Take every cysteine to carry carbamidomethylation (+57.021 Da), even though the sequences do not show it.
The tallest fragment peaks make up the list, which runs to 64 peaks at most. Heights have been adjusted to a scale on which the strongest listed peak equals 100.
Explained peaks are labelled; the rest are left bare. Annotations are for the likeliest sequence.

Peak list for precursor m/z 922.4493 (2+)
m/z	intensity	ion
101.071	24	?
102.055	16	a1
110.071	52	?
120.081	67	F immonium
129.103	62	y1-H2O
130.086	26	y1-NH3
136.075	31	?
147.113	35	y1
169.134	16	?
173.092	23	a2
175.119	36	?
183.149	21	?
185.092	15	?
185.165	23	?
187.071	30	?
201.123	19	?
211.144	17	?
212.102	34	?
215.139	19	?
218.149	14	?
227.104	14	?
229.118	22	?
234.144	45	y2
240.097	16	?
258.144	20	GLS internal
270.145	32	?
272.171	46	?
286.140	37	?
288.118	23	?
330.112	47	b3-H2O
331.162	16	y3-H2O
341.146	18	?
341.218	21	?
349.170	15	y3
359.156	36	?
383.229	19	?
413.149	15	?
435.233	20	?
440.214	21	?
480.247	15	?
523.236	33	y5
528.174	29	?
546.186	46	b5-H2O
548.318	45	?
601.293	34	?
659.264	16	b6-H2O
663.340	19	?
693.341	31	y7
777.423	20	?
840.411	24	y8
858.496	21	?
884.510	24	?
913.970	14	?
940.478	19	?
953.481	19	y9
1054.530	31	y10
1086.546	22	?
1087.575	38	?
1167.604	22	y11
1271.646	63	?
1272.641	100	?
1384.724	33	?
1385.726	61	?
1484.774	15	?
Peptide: EAM[Oxidation]TDIITLFGLSSN[Deamidated]SK
Probability: 0.99
PTMs: oxidation on M3 and deamidation on N15
Theoretical neutral mass: 1842.8921 Da
Precursor error: -4.4 ppm
Matched intensity: 32%
Cleavages seen: 9 of 16
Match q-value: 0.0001
Protein match: Carnitine O-palmitoyltransferase 1, liver isoform (CPT1A, P50416)
Location: 756-772
Taxon: Homo sapiens

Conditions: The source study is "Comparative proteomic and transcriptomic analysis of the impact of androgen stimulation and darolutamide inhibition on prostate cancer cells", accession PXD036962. The sample was obtained from Homo sapiens. Recorded for this sample: strain: VCaP; material: prostate cancer cell line. The digestion used trypsin. For these measurements the instrument was Q Exactive Plus and fragmentation was done by HCD.